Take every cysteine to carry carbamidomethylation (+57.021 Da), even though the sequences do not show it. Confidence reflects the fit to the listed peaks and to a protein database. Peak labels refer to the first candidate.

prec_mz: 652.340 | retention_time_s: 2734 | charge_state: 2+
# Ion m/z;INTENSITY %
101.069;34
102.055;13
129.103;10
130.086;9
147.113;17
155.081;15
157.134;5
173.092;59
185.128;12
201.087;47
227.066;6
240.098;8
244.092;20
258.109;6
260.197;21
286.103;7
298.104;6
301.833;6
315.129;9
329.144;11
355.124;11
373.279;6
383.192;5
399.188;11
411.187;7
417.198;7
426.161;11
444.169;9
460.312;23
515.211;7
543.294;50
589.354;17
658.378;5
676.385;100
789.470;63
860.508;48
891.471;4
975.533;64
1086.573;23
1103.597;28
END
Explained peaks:
- 102.055: E immonium
- 129.103: y1-H2O
- 130.086: y1-NH3
- 147.113: y1
- 157.134: int AL-CO
- 173.092: a2
- 185.128: int AL
- 201.087: b2
- 240.098: int EQ-H2O
- 244.092: int QD
- 258.109: int EQ
- 260.197: y2
- 315.129: int QDA
- 329.144: b3
- 373.279: y3
- 417.198: int LSES
- 426.161: b4-H2O
- 444.169: b4
- 460.312: y4
- 515.211: b5
- 543.294: y10-H2O++
- 589.354: y5
- 658.378: y6-H2O
- 676.385: y6
- 789.470: y7
- 860.508: y8
- 975.533: y9
- 1086.573: y10-NH3
- 1103.597: y10
Proposed sequence: AEQDALSESILK (99%)
Modifications: none
Calculated mass: 1302.6667 Da
Taxon: Sordaria macrospora
Precursor neutral mass: 1302.665 Da
Order not fixed by the main ion series: A1-E2

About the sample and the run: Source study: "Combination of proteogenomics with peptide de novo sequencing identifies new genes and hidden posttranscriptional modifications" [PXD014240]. Origin (species): Sordaria macrospora. Proteins were cut into peptides with trypsin.